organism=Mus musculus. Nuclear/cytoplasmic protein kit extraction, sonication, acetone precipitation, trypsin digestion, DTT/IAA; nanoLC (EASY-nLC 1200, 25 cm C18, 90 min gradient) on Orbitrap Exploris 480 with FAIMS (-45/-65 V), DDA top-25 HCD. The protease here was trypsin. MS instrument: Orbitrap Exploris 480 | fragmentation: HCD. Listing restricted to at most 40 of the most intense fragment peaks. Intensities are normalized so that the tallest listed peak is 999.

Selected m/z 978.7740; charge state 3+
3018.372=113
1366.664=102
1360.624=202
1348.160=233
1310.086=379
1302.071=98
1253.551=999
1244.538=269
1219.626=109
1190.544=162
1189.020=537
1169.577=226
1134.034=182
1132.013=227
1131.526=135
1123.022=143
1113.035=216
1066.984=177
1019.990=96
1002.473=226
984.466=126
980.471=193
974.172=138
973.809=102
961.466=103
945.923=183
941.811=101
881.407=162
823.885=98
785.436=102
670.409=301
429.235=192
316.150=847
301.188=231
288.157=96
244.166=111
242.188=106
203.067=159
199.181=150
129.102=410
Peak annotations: {"y2": 244.17, "y3": 301.19, "y15^2+": 823.89, "y16^2+": 881.41, "y17^2+": 945.92, "y18^2+": 1002.47, "y19^2+": 1066.98, "y21^2+": 1189.02, "y22^2+": 1253.55, "y23^2+": 1310.09, "b2": 203.07, "b3": 316.15, "b4": 429.24, "y1-18": 129.10, "y22-18^2+": 1244.54, "a3": 288.16}
Hits: {"SDLIEDEELEDTGKGSEDEWEQVGPK": "99%"}
Modifications: none | Error: +2.2 ppm | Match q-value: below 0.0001 | Protein's organism: Mus musculus | Residues the ladder does not order: S1-D2, D6-E7, T12-V23, P25-K26